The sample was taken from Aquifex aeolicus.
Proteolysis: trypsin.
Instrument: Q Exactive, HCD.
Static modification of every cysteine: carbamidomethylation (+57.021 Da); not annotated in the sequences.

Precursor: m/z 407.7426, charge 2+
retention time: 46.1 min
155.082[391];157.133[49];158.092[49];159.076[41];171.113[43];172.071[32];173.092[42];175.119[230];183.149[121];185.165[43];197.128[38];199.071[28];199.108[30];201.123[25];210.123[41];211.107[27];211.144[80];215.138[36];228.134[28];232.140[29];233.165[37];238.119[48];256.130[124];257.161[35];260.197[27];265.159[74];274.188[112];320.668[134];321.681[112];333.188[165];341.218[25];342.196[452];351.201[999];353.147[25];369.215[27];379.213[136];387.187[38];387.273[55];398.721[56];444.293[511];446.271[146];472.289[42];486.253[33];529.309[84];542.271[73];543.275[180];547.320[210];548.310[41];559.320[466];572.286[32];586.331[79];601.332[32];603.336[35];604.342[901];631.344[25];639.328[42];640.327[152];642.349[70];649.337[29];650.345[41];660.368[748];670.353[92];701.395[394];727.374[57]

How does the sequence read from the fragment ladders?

A neutral mass of 813.471 Da follows from the precursor at m/z 407.7426 with charge 2+.

Reading from the C-terminal end, the y series starts at water plus a proton (19.018):
y1 175.119: +156.101 = R
y2 232.140: +57.021 = G
y3 333.188: +101.048 = T
y4 446.271: +113.083 = L/I
y5 547.320: +101.049 = T
y6 604.342: +57.022 = G
y7 701.395: +97.053 = P
Delta mass, final y ion to intact peptide (MH+): 113.08 = L/I

b-ion ladder, read starting at the N-terminus, from a single proton (1.007):
b2 211.144: +210.137 = a gap consistent with L/I + P
b4 369.215: +158.071 = a gap consistent with A + S, or G + T

Peptide: LPGTITGR | calculated mass: 813.471 Da. Note that the steps do not separate L from I.

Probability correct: 0.99
Interpreted peaks:
  175.119 y1
  232.140 y2
  333.188 y3
  446.271 y4
  547.320 y5
  604.342 y6
  701.395 y7
  351.201 y7^2+
  211.144 b2
  369.215 b4
  158.092 y1-17
  529.309 y5-18
  265.159 y5-18^2+
  586.331 y6-18
  342.196 y7-18^2+
  183.149 a2
  341.218 a4
  155.082 internal-PG
  159.076 internal-GT
  197.128 internal-TI-18
  215.138 internal-TI
  238.119 internal-PGT-18
  256.130 internal-PGT